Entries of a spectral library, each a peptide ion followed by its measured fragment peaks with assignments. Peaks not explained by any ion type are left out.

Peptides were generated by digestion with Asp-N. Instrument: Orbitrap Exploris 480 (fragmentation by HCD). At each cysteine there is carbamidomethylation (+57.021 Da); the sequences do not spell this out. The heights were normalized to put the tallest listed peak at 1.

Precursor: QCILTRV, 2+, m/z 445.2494
mz 133.043 abund 0.055 <imm C(cam)>
mz 227.177 abund 0.049 <internal IL>
mz 257.162 abund 0.086 <y2-NH3+>
mz 271.086 abund 0.133 <b2-H2O+>
mz 272.071 abund 0.407 <b2-NH3+>
mz 274.188 abund 0.103 <y2+>
mz 289.097 abund 0.077 <b2+>
mz 375.235 abund 0.437 <y3+>
mz 384.171 abund 0.056 <b3-H2O+>
mz 385.155 abund 0.129 <b3-NH3+>
mz 386.710 abund 0.757 <b6++>
mz 402.183 abund 0.053 <b3+>
mz 436.245 abund 0.694 <precursor-H2O++>
mz 488.320 abund 1.000 <y4+>
mz 601.404 abund 0.782 <y5+>
mz 761.436 abund 0.172 <y6+>
How sure: firm